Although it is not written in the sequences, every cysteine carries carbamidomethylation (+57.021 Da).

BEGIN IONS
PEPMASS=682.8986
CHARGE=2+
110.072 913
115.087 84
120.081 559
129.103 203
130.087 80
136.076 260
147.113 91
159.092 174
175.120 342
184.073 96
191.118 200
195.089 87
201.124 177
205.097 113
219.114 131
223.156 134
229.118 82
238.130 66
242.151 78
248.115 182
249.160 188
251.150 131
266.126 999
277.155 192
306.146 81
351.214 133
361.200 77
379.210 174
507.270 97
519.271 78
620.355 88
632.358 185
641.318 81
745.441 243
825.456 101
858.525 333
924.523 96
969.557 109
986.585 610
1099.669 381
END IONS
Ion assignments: y1 175.12; y4 519.27; y5 632.36; y6 745.44; y7 858.53; y8 986.59; y9 1099.67; b3 266.13; b4 379.21; b5 507.27; b6 620.36; y8-NH3 969.56; b3-H2O 248.12; b4-H2O 361.20; a3 238.13; a4 351.21; GH internal 195.09; HL-CO internal 223.16; LQ internal 242.15; HL internal 251.15; imm H 110.07
Sequence: AGHLQLILNMVR
P(correct): 0.99
Modifications: none
Molecular formula: C60H105N19O15S
Calculated mass: 1363.7758 Da
Precursor error: +5.0 ppm
Share of listed intensity explained: 65%
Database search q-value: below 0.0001
Protein match: Small ribosomal subunit protein mS27 (mrp13, Q7RYW7)
Organism: Neurospora crassa
Order not fixed by the main ion series: A1-H3, N9-V11

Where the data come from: organism=Neurospora crassa. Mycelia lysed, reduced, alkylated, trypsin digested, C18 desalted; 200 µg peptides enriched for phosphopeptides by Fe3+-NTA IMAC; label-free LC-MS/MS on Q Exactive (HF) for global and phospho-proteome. Experimental condition: strain: FGSC 2489; genotype: wild type; medium: Vogel's salts, pre-grown on 2% sucrose; treatment: cellobiose; dose: 0.5%; time: 2 minute. The enzyme used for digestion was trypsin.